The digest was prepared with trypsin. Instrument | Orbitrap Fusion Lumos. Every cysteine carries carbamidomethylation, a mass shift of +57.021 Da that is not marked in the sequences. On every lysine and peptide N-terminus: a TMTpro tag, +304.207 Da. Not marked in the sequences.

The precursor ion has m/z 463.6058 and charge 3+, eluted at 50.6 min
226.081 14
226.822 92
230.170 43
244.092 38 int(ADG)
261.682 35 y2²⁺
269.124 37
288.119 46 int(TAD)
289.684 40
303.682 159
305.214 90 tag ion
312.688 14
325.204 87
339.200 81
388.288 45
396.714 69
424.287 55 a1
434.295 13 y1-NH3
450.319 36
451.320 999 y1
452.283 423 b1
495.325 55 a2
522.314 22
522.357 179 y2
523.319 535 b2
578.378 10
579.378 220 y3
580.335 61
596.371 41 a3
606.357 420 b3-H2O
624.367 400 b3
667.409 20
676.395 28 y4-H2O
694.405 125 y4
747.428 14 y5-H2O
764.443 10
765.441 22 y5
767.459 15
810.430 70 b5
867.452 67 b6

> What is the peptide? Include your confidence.
FATADGAK (prob. 99%)

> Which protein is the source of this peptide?
Malate dehydrogenase (mdh, P61973), residues 202 to 209.

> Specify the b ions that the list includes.
b1, b2, b3, b5 and b6.

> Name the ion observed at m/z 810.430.
Assignment for m/z 810.430: b5, i.e. the first 5 residues (FATAD), charge 1+.